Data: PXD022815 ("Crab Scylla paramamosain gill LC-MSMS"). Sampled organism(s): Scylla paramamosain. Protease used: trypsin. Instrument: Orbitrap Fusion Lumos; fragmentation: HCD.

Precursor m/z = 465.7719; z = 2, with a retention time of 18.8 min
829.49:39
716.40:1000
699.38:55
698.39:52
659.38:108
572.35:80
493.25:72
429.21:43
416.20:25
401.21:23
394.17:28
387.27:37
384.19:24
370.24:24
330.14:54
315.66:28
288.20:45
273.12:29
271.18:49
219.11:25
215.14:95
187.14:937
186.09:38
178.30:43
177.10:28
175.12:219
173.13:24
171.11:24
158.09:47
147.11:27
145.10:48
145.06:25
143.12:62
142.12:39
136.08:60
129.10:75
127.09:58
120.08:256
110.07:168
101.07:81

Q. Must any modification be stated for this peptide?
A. None to report.

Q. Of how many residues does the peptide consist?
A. Peptide length = 9 residues.

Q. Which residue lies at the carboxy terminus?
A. The residue is arginine (R).

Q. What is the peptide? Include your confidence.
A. TLGSGQVIR - 99%

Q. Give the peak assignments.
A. 101.07 imm Q, 143.12 internal-LG-CO, 145.06 internal-GS, 158.09 y1-NH3, 171.11 internal-LG, 175.12 y1, 186.09 internal-GQ, 187.14 a2, 215.14 b2, 271.18 y2-NH3, 273.12 internal-SGQ, 288.20 y2, 330.14 internal-GSGQ, 370.24 y3-NH3, 387.27 y3, 572.35 y5, 659.38 y6, 698.39 y7-H2O, 699.38 y7-NH3, 716.40 y7, 829.49 y8